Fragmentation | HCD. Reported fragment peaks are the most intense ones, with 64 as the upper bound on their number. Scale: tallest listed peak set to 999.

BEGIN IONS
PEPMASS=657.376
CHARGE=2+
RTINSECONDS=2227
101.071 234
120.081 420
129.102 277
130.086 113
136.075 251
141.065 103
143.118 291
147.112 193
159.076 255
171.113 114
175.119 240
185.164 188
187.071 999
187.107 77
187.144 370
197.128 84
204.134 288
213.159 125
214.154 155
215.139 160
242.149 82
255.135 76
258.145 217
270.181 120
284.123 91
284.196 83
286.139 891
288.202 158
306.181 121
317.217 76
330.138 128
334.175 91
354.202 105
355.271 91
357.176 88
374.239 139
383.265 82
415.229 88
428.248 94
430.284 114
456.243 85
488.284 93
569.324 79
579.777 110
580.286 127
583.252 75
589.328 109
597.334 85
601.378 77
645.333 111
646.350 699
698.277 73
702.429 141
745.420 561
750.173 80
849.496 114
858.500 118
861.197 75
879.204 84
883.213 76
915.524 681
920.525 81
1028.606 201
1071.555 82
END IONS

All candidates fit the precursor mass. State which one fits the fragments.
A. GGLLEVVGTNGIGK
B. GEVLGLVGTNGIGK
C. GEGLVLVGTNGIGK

B - GEVLGLVGTNGIGK.

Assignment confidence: 0.99
Explained peaks: {"129.102": "y1-H2O", "130.086": "y1-NH3", "143.118": "internal-LG-CO", "147.112": "y1", "159.076": "a2", "171.113": "internal-LG", "185.164": "internal-VL-CO", "187.071": "b2", "187.107": "y2-NH3", "204.134": "y2", "213.159": "internal-VL", "258.145": "a3", "270.181": "internal-VLG", "284.196": "internal-LGL", "286.139": "b3", "317.217": "y3", "330.138": "internal-GTNG", "374.239": "y4", "383.265": "internal-VLGL", "428.248": "a5", "456.243": "b5", "488.284": "y5", "569.324": "b6", "589.328": "y6", "646.350": "y7", "745.420": "y8", "858.500": "y9", "915.524": "y10", "1028.606": "y11"}